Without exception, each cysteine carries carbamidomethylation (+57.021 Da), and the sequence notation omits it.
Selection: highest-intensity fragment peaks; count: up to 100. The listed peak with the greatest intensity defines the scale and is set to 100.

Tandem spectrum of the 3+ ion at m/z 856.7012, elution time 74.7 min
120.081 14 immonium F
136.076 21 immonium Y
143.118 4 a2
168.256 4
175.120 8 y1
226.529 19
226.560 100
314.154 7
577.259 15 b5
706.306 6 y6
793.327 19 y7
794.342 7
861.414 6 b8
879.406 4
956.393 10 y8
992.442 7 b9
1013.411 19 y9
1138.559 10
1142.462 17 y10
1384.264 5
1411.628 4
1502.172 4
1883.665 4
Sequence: VAYENGINMFDTAEGYSEGESER
Posterior probability: 90%
Error: +2.3 ppm
Explained intensity: 46%
Protein match: NADP-dependent oxidoreductase domain-containing protein (FOMPIDRAFT_1021762, S8G2E3)
Residues: 50-72
Order not shown by the fragments: V1-N5, G6-N8, F10-A13, E18-E22

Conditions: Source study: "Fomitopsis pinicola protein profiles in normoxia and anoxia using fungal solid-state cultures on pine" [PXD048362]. The sample analysed here came from Fomitopsis pinicola. Enzymatic digestion was performed using trypsin. Analysis was carried out on Orbitrap Exploris 480.